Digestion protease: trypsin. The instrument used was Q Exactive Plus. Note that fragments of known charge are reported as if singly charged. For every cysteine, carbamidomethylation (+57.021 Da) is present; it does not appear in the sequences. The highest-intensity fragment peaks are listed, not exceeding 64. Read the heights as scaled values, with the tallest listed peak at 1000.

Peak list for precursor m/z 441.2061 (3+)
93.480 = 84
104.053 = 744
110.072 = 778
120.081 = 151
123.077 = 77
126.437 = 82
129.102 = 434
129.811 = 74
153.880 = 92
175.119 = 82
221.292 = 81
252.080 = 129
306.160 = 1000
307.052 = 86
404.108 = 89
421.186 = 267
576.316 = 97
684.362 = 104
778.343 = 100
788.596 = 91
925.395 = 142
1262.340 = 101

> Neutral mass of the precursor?
Subtract 1.00728 from the m/z and multiply the result by 3: 1320.596 Da.

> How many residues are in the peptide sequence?
It has 10 residues.

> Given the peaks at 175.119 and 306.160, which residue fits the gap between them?
With a residue mass of 131.040, methionine (M) matches the gap of 131.041.

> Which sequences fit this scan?
1. MHKFDELDMR (prob. 0.99)

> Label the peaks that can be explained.
306.16 -> y2, 110.07 -> imm(H), 104.05 -> imm(M), 421.19 -> y3, 120.08 -> imm(F), 925.40 -> y7, 778.34 -> y6, 175.12 -> y1

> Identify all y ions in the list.
y1, y2, y3, y6 and y7.

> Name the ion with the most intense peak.
The peak at m/z 306.160 comes from y2, that is, the last 2 residues (MR), charge 1+.

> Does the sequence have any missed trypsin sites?
1, C-terminal to K3.